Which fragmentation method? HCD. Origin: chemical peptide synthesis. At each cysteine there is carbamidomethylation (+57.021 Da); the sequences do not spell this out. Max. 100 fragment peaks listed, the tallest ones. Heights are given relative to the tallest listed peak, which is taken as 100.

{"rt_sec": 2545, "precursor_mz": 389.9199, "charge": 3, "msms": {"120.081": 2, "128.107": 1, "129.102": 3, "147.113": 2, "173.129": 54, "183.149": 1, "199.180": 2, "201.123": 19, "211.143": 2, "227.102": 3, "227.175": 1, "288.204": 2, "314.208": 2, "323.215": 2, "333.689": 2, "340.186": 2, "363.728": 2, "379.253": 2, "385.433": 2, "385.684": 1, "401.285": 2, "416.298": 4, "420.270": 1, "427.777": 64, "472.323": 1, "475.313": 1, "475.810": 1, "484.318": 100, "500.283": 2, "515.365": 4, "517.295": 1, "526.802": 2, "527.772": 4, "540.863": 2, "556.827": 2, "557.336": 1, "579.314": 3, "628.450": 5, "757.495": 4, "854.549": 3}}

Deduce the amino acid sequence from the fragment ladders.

Neutral mass 1166.738 Da (precursor m/z 389.9199, 3+).

The y series is read from the C-terminus and starts from water plus a proton (19.018):
y1 147.113: +128.095 = K
y3 416.298: +269.185 = possibly L/I + R
y4 515.365: +99.067 = V
y5 628.450: +113.085 = L/I
y6 757.495: +129.045 = E
y7 854.549: +97.054 = P
What is left from the last y ion to MH+: 313.20 = a gap (residues unknown)

The b series goes from the N-terminus, and its starting value is a proton (1.007):
b2 201.123: +200.116 = possibly L/I + S, or T + V
b3 314.208: +113.085 = L/I

Reading, N- to C-terminus: (200.116 Da)LPELV(269.185 Da)K (unresolved stretches are given as masses). L stands for leucine or isoleucine, which have the same mass.

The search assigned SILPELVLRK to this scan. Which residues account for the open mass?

200.116 = SI (calculated 200.116)
269.185 = LR (calculated 269.185)
The peptide's calculated mass is 1166.739 Da.

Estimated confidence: 99%
Marked peaks: 129.102 = y1-18, 147.113 = y1, 173.129 = a2, 183.149 = int LP-28, 199.180 = int IL-28, 201.123 = b2, 211.143 = int LP, 227.102 = int PE, 227.175 = int IL, 314.208 = b3, 323.215 = y8^3, 340.186 = int LPE, 379.253 = y6^2, 416.298 = y3, 427.777 = y7^2, 475.313 = y8-18^2, 475.810 = y8-17^2, 484.318 = y8^2, 515.365 = y4, 540.863 = y9^2, 628.450 = y5, 757.495 = y6, 854.549 = y7